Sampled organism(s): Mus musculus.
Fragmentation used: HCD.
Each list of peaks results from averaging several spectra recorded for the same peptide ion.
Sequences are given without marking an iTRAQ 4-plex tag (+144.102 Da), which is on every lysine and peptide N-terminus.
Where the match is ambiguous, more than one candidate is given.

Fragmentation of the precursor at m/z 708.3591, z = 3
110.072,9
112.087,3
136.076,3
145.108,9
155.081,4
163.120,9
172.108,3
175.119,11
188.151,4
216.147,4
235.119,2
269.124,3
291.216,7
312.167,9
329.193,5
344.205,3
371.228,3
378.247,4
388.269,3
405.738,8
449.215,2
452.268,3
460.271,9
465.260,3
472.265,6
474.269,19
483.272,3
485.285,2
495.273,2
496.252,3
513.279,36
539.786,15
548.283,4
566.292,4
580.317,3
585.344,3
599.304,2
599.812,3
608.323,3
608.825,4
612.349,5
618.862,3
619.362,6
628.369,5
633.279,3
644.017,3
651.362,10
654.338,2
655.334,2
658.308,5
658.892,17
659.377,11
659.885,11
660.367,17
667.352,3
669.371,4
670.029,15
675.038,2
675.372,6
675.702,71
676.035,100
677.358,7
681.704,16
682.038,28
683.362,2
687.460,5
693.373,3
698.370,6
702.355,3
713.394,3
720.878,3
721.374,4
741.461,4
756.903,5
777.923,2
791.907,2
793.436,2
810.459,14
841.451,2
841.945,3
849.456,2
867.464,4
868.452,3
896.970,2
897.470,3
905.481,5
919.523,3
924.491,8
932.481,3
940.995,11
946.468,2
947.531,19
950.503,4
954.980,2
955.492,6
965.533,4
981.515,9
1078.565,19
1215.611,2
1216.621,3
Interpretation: AQQLRS(ph)HPGGGPTVPSPGR
How sure: 99%
Could also be: none in contention
PTMs: phosphorylation on S6
Species: Mus musculus
Peak identities: immonium H at 110.07 | immonium R-NH3 at 112.09 | cleaved tag at 145.11 | int PG at 155.08 | y_1 at 175.12 | a_1 at 188.15 | b_1 at 216.15 | int HP at 235.12 | int PGGG at 269.12 | y_3-NH3 at 312.17 | y_3 at 329.19 | b_2 at 344.21 | b_5^2+ at 371.23 | b_3 at 472.27 | b_7-H3PO4^2+ at 474.27 | y_5-H2O at 495.27 | y_5-NH3 at 496.25 | y_5 at 513.28 | y_12^2+ at 539.79 | b_4 at 585.34 | y_13-H2O^2+ at 599.30 | y_13-NH3^2+ at 599.81 | y_13^2+ at 608.32 | y_13^2+ 13C at 608.83 | y_6 at 612.35 | precursor-H3PO4^3+ at 675.70 | precursor-H3PO4^3+ 13C at 676.04 | precursor-H2O^3+ at 702.36 | y_7 at 713.39 | y_15-H3PO4^2+ at 720.88 | y_15-H3PO4^2+ 13C at 721.37 | b_5 at 741.46 | b_14-H3PO4^2+ at 756.90 | y_8 at 810.46 | y_17-H3PO4^2+ at 841.45 | y_17-H3PO4^2+ 13C at 841.95 | y_9-H2O at 849.46 | y_9 at 867.46 | b_17-H3PO4^2+ at 897.47 | y_18-H3PO4^2+ at 905.48 | y_10 at 924.49 | b_17^2+ at 946.47 | b_7-H3PO4 at 947.53 | y_11 at 981.52 | y_12 at 1078.57 | y_13 at 1215.61 | y_13 13C at 1216.62